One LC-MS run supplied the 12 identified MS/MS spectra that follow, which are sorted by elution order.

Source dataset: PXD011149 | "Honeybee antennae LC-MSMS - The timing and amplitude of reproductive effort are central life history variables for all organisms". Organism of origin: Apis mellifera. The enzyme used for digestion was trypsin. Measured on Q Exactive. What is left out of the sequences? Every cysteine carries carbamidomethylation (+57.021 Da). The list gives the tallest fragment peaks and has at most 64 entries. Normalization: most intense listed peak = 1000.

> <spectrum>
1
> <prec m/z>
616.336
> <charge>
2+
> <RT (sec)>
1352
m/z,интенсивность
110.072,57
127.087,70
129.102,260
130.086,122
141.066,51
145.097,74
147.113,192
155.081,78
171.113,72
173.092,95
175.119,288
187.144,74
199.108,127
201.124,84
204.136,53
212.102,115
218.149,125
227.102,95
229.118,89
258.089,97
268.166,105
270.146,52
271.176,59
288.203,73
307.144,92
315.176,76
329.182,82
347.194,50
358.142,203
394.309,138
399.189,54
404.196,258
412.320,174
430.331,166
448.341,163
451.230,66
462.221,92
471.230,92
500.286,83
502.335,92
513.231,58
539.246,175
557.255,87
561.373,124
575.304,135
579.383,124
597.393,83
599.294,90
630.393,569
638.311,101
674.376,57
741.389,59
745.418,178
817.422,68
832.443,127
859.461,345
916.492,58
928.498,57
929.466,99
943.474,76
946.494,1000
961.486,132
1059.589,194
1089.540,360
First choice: ATISNDGATILR
P(correct): 99%
From protein: T-complex protein 1 subunit eta (550694, A0A7M7H096)
Annotation: 145.097: a2+, 155.081: b2-H2O+, 173.092: b2+, 175.119: y1+, 268.166: b3-H2O+, 271.176: y2-NH3+, 288.203: y2+, 502.335: y4+, 630.393: y6+, 745.418: y7+, 859.461: y8+, 929.466: y9-NH3+, 946.494: y9+

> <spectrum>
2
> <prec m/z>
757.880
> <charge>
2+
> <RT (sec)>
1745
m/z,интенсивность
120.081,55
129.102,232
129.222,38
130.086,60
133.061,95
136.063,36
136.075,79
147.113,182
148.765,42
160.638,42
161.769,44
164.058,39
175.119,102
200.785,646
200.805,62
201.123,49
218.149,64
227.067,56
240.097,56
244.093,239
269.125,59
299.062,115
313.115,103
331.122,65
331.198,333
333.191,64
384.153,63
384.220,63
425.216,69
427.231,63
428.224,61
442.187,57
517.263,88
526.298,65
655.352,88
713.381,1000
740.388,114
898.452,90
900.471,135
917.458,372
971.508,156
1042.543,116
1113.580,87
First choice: DQSAAAAAAAAVADPSK
P(correct): 99%
From protein: Nuclear protein MDM1 (LOC552243, A0A7M7LT93)
Annotation: 129.102: y1-H2O+, 130.086: y1-NH3+, 147.113: y1+, 227.067: b2-NH3+, 244.093: b2+, 313.115: b3-H2O+, 331.122: b3+, 331.198: y3+, 384.153: b4-H2O+, 517.263: y5+, 740.388: y8-H2O+, 900.471: y10+, 971.508: y11+, 1042.543: y12+, 1113.580: y13+

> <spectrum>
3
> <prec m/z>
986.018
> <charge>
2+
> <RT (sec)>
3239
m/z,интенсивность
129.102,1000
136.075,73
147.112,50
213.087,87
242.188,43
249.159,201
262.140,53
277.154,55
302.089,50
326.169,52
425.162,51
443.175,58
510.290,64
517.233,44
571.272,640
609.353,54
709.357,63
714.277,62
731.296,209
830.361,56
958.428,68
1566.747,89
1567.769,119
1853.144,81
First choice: YLKPDIALVQVCPPDDK
P(correct): 90%
From protein: Uncharacterized protein LOC409180 isoform X1 (LOC409180, A0A7M7IMH5)
Annotation: 129.102: y1-H2O+, 136.075: Imm-Y, 147.112: y1+, 213.087: internal PD, 249.159: a2+, 262.140: y2+, 277.154: b2+, 326.169: internal PDI, 425.162: internal PPDD, 510.290: internal PDIAL, 571.272: y5+, 714.277: y6-NH3+, 731.296: y6+, 830.361: y7+, 958.428: y8+

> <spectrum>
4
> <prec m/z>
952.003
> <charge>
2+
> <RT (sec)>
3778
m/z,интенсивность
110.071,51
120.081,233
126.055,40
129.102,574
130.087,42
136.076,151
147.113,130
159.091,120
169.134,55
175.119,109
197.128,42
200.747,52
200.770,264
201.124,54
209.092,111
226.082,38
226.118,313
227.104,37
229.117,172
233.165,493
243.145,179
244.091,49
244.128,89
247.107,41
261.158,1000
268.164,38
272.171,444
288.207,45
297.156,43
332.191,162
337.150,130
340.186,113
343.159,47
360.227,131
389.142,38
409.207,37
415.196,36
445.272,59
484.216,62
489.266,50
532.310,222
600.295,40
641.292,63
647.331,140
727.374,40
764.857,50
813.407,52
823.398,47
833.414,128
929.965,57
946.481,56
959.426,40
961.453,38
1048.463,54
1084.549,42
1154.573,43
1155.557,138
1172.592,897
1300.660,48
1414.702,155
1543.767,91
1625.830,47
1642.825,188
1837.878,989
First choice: FLVENKPELWDSLANK
P(correct): 99%
Annotation: 120.081: Imm-F, 129.102: y1-H2O+, 130.087: y1-NH3+, 147.113: y1+, 159.091: Imm-W, 201.124: internal SL, 209.092: internal PE-H2O, 226.082: internal EN-H2O, 227.104: internal PE, 229.117: internal VE, 233.165: a2+, 243.145: b2-H2O+, 244.091: internal EN, 244.128: y2-NH3+, 261.158: b2+, 332.191: y3+, 340.186: internal PEL, 343.159: internal VEN, 360.227: b3+, 389.142: internal WDS, 415.196: internal LWD, 445.272: y4+, 489.266: b4+, 532.310: y5+, 641.292: internal PELWD, 647.331: y6+, 813.407: b14-NH3++, 833.414: y7+, 946.481: y8+, 1154.573: y10-H2O+, 1155.557: y10-NH3+, 1172.592: y10+, 1543.767: y13+, 1625.830: b14-NH3+, 1642.825: b14+

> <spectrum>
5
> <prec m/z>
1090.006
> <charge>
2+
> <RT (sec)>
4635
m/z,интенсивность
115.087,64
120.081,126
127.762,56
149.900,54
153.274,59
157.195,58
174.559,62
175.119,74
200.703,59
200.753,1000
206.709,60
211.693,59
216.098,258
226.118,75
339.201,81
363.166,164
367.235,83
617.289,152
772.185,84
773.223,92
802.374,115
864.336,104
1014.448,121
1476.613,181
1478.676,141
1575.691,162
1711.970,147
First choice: SQFLQVFNNSPDETSFYR
P(correct): 90%
From protein: Protein transport protein SEC23 (408983, A0A7M7R4Z8)
Annotation: 120.081: Imm-F, 175.119: y1+, 216.098: b2+, 363.166: b3+, 802.374: y6+, 1014.448: y8+, 1476.613: y12+, 1575.691: y13+

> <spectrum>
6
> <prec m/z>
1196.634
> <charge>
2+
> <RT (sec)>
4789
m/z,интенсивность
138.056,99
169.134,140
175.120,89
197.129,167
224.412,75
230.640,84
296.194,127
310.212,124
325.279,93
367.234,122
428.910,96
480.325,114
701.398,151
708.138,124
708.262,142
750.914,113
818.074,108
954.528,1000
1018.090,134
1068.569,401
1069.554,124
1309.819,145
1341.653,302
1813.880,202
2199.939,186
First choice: VPVLGLGTWQSADNPGVVEQAVR
P(correct): 90%
From protein: tRNA (guanine(26)-N(2))-dimethyltransferase (LOC552018, A0A7M7GNJ2)
Annotation: 169.134: a2+, 175.120: y1+, 197.129: b2+, 296.194: b3+, 310.212: internal PVL, 367.234: internal PVLG, 701.398: y6+, 954.528: y9+, 1068.569: y10+, 1341.653: y13+, 1813.880: y17+

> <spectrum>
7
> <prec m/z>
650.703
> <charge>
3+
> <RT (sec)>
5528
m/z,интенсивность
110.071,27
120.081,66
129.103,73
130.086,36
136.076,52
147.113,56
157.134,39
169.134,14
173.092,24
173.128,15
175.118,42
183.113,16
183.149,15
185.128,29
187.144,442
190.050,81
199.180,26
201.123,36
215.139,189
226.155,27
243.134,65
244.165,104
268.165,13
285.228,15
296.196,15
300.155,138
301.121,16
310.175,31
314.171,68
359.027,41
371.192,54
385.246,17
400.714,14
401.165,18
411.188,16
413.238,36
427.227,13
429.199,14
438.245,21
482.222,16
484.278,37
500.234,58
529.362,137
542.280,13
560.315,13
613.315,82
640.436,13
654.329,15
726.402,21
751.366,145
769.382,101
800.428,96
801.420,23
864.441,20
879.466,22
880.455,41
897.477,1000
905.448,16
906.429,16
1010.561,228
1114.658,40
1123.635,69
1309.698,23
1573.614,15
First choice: TLIEALDAILPPSRPTDK
P(correct): 90%
From protein: Elongation factor 1-alpha (P19039)
Annotation: 129.103: y1-H2O+, 130.086: y1-NH3+, 147.113: y1+, 157.134: internal AL-CO, 173.092: y3-H2O++, 185.128: internal AL, 187.144: a2+, 215.139: b2+, 243.134: internal IE, 300.155: internal ALD, 314.171: internal IEA, 371.192: internal ALDA, 400.714: y7++, 413.238: internal LDAI, 429.199: internal EALD, 438.245: internal PPSR, 800.428: y7+, 879.466: y8-H2O+, 880.455: y8-NH3+, 897.477: y8+, 1010.561: y9+, 1123.635: y10+, 1309.698: y12+

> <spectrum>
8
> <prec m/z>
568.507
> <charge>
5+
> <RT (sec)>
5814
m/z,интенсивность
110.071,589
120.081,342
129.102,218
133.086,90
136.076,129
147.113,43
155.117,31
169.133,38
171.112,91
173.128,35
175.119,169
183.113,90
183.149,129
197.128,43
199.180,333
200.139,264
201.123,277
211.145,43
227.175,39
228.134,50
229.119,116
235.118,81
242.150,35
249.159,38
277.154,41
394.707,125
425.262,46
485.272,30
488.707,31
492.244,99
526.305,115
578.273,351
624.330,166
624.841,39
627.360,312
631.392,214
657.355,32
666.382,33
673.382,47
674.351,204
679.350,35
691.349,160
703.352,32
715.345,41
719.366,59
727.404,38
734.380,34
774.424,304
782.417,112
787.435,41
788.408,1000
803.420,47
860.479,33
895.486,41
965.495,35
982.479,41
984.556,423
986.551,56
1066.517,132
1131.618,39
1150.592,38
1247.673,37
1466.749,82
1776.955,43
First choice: LLDLDPNKVNIHGGAVSLGHPIGMSGAR
P(correct): 90%
From protein: acetyl-CoA C-acetyltransferase (LOC726218, A0A7M7MX98)
Annotation: 110.071: Imm-H, 175.119: y1+, 199.180: a2+, 227.175: b2+, 394.707: y8++, 578.273: y6+, 691.349: y7+, 788.408: y8+, 965.495: y20++, 982.479: y10+, 1466.749: y16+
Likely co-fragmented peptide: NLTDKFPLFTTIHR (3+), giving 228.134: b2+, 425.262: y3+, 526.305: y4+, 627.360: y5+, 719.366: b6+, 774.424: y6+, 984.556: y8+

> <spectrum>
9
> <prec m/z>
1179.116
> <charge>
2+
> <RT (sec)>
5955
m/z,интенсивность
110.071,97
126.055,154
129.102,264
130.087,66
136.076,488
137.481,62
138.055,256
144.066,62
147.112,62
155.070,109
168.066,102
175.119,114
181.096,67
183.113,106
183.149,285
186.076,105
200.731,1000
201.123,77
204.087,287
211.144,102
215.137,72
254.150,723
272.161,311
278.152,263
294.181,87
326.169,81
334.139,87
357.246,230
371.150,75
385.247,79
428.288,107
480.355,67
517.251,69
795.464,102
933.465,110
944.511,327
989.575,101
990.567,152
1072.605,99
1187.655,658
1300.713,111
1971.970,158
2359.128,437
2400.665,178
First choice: LSAIYGGTYMLDKPIDEIVMK
P(correct): 90%
From protein: Rab GDP dissociation inhibitor (411765, A0A7M7R9B8)
Annotation: 129.102: y1-H2O+, 130.087: y1-NH3+, 136.076: Imm-Y, 147.112: y1+, 183.113: b2-H2O+, 201.123: b2+, 254.150: b3-H2O+, 272.161: b3+, 278.152: y2+, 326.169: internal PID, 385.247: b4+, 944.511: y8+, 1072.605: y9+, 1300.713: y11+

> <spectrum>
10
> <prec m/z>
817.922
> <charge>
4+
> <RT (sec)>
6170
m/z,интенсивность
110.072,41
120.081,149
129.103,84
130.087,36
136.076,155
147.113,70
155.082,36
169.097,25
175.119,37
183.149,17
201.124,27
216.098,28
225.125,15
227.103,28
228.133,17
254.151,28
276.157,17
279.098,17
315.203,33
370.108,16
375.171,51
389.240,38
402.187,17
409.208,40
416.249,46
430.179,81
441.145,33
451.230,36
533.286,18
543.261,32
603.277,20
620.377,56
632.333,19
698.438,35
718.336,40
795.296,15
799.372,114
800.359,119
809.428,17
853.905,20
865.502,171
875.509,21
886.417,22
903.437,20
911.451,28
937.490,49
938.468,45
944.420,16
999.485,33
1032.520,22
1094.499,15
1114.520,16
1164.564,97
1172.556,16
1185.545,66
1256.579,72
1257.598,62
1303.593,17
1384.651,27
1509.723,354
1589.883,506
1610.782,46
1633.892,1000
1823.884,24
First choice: QSPLVTELSLYDVVNTPGVAADLSHMDTPAK
P(correct): 90%
From protein: Malate dehydrogenase (408950, A0A7M7R6T1)
Annotation: 110.072: Imm-H, 129.103: y1-H2O+, 130.087: y1-NH3+, 136.076: Imm-Y, 147.113: y1+, 201.124: y2-NH3+, 216.098: b2+, 228.133: internal GVA, 254.151: internal PGV, 315.203: y3+, 409.208: b4-NH3+, 416.249: y4+, 799.372: y7+, 853.905: y17-H2O++, 886.417: y8+, 903.437: y18-H2O++, 937.490: b9-H2O+, 938.468: b9-NH3+, 999.485: y9+, 1114.520: y10+, 1185.545: y11+, 1256.579: y12+, 1509.723: y15+, 1610.782: y16+, 1823.884: y18+

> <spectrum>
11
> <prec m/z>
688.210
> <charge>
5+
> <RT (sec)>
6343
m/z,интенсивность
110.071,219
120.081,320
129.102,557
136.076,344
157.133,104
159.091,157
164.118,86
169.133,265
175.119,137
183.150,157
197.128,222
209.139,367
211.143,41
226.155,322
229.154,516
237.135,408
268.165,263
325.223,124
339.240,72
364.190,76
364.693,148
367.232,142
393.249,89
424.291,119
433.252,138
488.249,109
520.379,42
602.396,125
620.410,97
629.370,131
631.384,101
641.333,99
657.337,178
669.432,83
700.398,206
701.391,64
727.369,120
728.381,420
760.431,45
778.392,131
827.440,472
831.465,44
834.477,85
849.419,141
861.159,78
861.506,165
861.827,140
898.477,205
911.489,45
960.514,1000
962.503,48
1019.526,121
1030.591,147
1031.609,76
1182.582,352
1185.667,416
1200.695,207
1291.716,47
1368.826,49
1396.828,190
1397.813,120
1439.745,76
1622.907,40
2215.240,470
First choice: HVPVPVKVPVAVPVDRPVAVPVPKPYPVEVTR
P(correct): 90%
From protein: Tetra-peptide repeat homeobox protein 1 (100578625, A0A7M7GBH3)
Annotation: 110.071: Imm-H, 136.076: Imm-Y, 175.119: y1+, 209.139: a2+, 237.135: b2+, 268.165: internal PVA, 325.223: internal PVK, 367.232: internal VPVA, 393.249: internal VPVP, 424.291: internal VPVK, 433.252: b4+, 620.410: internal PVPVKV, 629.370: b6+, 700.398: y6+, 861.159: y24+++, 960.514: y8+, 1185.667: y10+, 2215.240: y20+

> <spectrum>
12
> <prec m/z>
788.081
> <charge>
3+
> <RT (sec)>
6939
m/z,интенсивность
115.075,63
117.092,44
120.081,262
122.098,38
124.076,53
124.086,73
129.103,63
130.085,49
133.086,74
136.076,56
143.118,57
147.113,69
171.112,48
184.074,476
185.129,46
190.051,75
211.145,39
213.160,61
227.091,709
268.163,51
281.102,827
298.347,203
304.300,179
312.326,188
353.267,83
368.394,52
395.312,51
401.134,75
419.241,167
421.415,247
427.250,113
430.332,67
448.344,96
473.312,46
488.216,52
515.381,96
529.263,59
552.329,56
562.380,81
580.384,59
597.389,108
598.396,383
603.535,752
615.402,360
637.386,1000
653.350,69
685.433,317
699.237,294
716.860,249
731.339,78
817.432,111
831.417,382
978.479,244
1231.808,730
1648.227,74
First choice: ATLQDMAILTGGIVFGDDANLVK
P(correct): 90%
From protein: Heat shock protein 60A (409384, A0A7M7R753)
Annotation: 120.081: Imm-F, 129.103: y1-H2O+, 130.085: y1-NH3+, 147.113: y1+, 268.163: b3-H2O+, 473.312: y4+, 529.263: b5+, 731.339: b7+, 831.417: y8+, 978.479: y9+